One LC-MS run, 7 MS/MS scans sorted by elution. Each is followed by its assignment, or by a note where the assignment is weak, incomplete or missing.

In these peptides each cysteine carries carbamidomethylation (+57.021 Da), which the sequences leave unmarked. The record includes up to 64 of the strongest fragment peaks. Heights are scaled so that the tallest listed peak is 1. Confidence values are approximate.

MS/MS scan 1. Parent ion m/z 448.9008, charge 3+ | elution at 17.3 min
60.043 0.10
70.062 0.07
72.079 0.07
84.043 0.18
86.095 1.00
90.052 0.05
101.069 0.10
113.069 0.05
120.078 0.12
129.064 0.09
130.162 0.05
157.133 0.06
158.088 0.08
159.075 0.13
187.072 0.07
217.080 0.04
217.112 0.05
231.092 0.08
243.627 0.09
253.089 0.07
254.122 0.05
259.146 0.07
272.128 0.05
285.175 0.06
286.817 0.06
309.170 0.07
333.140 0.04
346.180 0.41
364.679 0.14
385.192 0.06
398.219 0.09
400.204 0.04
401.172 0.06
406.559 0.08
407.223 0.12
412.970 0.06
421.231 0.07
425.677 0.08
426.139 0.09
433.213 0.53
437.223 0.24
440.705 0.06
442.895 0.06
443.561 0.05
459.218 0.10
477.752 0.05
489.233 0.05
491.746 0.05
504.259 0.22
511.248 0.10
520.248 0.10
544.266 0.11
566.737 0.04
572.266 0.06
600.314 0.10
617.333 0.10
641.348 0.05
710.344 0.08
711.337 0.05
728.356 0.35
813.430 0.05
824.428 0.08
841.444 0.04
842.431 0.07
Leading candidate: EKGVDAQIASGGGR
Confidence: 90%
Other candidates: none
What each peak is: 346.180 (y4); 433.213 (y5); 217.112 (y5^2+); 504.259 (y6); 617.333 (y7); 309.170 (y7^2+); 158.088 (b3^2+); 728.356 (b7); 364.679 (b7^2+); 841.444 (b8); 421.231 (b8^2+); 243.627 (y6-H2O^2+); 600.314 (y7-NH3); 400.204 (y9-NH3^2+); 511.248 (b5-H2O); 710.344 (b7-H2O); 711.337 (b7-NH3); 824.428 (b8-NH3); 491.746 (b10-NH3^2+); 520.248 (b11-NH3^2+); 442.895 (precursor-H2O^3+); 159.075 (AS internal); 187.072 (DA internal); 60.043 (S immonium); 72.079 (V immonium); 84.043 (E-H2O immonium); 86.095 (L/I immonium)

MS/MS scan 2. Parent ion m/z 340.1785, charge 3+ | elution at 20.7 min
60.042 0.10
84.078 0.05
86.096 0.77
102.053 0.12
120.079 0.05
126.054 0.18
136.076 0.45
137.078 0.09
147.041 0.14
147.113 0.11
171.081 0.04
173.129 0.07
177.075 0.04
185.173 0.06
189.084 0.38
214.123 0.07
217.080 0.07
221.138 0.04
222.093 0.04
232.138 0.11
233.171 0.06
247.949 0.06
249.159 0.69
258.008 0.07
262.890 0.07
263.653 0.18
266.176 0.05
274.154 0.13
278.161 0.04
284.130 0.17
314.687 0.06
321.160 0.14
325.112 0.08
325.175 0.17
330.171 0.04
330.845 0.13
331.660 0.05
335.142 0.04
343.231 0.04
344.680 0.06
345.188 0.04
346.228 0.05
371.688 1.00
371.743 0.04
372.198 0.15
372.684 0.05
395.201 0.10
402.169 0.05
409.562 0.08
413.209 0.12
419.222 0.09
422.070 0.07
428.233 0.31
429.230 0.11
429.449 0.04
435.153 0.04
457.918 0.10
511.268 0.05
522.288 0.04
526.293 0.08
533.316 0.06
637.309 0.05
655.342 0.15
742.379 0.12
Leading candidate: YISELEHK
Confidence: 99%
Other candidates: none
What each peak is: 147.113 (y1); 413.209 (y3); 526.293 (y4); 263.653 (y4^2+); 655.342 (y5); 742.379 (y6); 371.688 (y6^2+); 428.233 (y7^2+); 395.201 (y3-H2O); 419.222 (y7-H2O^2+); 249.159 (a2); 217.080 (SE internal); 86.096 (L/I immonium); 136.076 (Y immonium); 137.078 (Y immonium isotope)

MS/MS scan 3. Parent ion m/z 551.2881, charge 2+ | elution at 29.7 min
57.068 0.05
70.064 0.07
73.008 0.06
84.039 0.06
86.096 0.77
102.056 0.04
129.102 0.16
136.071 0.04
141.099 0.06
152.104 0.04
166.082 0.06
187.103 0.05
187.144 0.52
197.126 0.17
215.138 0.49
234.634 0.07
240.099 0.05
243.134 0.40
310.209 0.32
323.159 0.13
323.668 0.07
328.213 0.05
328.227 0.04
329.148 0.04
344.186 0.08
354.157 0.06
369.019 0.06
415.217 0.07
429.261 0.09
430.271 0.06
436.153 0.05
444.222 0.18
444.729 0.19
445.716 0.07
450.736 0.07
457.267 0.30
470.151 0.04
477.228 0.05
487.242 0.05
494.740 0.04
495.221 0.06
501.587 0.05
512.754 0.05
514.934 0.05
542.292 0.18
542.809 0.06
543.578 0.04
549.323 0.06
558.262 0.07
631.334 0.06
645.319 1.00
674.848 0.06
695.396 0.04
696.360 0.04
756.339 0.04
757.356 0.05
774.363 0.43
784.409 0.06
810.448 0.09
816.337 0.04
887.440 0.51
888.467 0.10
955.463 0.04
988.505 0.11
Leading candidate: LTLEPASGGEK
Confidence: 90%
Other candidates: none
What each peak is: 477.228 (y5); 645.319 (y7); 323.159 (y7^2+); 774.363 (y8); 887.440 (y9); 444.222 (y9^2+); 988.505 (y10); 494.740 (y10^2+); 215.138 (b2); 328.227 (b3); 457.267 (b4); 955.463 (b10); 129.102 (y1-H2O); 756.339 (y8-H2O); 197.126 (b2-H2O); 310.209 (b3-H2O); 187.144 (a2); 542.292 (precursor-H2O^2+); 243.134 (LE internal); 70.064 (P immonium); 86.096 (L/I immonium)

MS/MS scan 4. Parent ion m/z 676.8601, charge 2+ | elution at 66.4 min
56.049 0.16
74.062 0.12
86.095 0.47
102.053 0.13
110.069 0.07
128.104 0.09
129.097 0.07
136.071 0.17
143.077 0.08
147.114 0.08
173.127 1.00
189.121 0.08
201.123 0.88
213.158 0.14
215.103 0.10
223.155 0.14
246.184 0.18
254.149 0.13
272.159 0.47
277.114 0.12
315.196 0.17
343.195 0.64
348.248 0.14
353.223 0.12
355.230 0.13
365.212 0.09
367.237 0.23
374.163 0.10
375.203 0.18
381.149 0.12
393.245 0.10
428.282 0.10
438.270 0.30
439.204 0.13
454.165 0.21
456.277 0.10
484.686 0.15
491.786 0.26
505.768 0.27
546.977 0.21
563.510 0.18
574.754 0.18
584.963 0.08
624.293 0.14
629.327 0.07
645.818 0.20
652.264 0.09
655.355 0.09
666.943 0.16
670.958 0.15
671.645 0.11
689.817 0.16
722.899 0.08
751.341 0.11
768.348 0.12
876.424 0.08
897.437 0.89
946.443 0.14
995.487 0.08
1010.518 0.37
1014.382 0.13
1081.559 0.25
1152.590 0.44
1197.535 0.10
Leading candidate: TVAALPFEYDVK
Confidence: 99%
Other candidates: none
What each peak is: 147.114 (y1); 246.184 (y2); 897.437 (y7); 1010.518 (y8); 505.768 (y8^2+); 1081.559 (y9); 1152.590 (y10); 201.123 (b2); 272.159 (b3); 343.195 (b4); 456.277 (b5); 254.149 (b3-H2O); 438.270 (b5-H2O); 173.127 (a2); 215.103 (DV internal); 652.264 (PFEYD internal); 86.095 (L/I immonium)

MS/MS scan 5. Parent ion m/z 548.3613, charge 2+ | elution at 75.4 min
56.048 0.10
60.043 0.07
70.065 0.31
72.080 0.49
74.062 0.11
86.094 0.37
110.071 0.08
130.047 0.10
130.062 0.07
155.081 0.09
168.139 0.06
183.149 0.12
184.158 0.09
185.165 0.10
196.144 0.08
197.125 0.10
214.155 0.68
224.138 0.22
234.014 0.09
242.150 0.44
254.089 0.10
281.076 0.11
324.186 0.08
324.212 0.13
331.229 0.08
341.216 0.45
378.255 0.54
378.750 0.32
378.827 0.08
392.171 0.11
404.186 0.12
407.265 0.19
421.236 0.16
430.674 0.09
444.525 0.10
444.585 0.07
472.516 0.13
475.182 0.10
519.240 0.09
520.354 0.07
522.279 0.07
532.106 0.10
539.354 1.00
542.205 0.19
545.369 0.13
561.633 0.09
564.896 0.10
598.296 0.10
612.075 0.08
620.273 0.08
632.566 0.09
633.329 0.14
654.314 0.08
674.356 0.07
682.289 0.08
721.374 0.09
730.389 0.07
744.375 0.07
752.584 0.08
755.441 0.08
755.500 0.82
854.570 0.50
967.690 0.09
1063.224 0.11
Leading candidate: QLVPLLTIAK
Confidence: 90%
Other candidates: none
What each peak is: 331.229 (y3); 545.369 (y5); 755.500 (y7); 378.255 (y7^2+); 854.570 (y8); 242.150 (b2); 341.216 (b3); 224.138 (b2-H2O); 324.186 (b3-NH3); 214.155 (a2); 539.354 (precursor-H2O^2+); 70.065 (P immonium); 72.080 (V immonium); 86.094 (L/I immonium)

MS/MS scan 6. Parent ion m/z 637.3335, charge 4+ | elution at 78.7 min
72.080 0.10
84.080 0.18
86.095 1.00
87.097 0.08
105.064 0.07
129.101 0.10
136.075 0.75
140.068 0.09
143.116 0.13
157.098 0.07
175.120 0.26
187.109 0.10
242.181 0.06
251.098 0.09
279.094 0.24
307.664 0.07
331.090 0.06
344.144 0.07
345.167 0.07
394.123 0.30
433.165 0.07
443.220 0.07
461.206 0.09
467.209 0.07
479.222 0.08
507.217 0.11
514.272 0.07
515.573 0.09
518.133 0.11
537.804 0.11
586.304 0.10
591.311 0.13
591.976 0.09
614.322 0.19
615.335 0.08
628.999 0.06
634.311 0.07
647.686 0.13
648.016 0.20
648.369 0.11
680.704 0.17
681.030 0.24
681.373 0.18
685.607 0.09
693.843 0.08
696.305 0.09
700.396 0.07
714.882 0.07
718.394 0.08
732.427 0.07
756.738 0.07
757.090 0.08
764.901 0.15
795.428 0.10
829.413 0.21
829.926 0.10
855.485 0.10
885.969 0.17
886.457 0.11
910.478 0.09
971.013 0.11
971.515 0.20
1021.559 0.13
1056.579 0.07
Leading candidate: YDDIVGILETDDVKDLKPLNDR
Confidence: 90%
Other candidates: none
What each peak is: 175.120 (y1); 614.322 (y5); 307.664 (y5^2+); 764.901 (y13^2+); 829.413 (y14^2+); 885.969 (y15^2+); 971.013 (y17^2+); 647.686 (y17^3+); 680.704 (y18^3+); 718.394 (y19^3+); 756.738 (y20^3+); 279.094 (b2); 394.123 (b3); 507.217 (b4); 129.101 (VG-CO internal); 157.098 (VG internal); 344.144 (DDI internal); 72.080 (V immonium); 84.080 (K-NH3 immonium); 86.095 (L/I immonium); 136.075 (Y immonium); 648.016 (y17^3+ isotope); 971.515 (y17^2+ isotope)

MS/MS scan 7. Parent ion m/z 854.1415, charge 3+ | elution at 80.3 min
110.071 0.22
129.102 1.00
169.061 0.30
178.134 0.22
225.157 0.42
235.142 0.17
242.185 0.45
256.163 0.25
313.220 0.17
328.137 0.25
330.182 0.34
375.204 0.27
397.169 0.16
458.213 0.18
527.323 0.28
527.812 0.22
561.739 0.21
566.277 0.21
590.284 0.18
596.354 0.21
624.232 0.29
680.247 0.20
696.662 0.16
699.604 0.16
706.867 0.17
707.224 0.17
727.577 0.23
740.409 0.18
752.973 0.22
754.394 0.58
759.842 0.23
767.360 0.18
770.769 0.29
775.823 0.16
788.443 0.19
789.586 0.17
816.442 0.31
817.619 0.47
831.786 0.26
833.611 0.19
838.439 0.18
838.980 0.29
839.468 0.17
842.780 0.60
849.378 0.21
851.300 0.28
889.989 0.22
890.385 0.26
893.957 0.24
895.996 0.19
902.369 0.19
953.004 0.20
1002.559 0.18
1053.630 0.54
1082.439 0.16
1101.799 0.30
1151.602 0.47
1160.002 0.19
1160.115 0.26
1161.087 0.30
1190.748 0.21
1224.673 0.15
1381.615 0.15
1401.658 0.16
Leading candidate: LKEEGVDITANSLHPGAIVTNLLR
Confidence: 60%
Other candidates: none
What each peak is: 1053.630 (y10); 527.323 (y10^2+); 788.443 (y15^2+); 838.980 (y16^2+); 1002.559 (y19^2+); 1160.115 (y22^2+); 816.442 (y23^3+); 242.185 (b2); 754.394 (b14^2+); 1151.602 (y22-NH3^2+); 225.157 (b2-NH3); 110.071 (H immonium)

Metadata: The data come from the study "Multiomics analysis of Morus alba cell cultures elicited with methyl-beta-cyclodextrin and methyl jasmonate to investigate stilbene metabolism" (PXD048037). Sample: Morus alba. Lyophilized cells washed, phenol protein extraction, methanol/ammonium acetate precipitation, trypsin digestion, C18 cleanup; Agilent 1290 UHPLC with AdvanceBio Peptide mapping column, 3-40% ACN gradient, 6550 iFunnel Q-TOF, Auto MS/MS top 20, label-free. Sample conditions: material: suspension culture cells; extract: total protein, phenol extraction, tryptic digest; treatment: control (unelicited); time: 72 h. The peptides come from proteins digested with trypsin. Measured on 6550 iFunnel Q-TOF LC/MS (CID).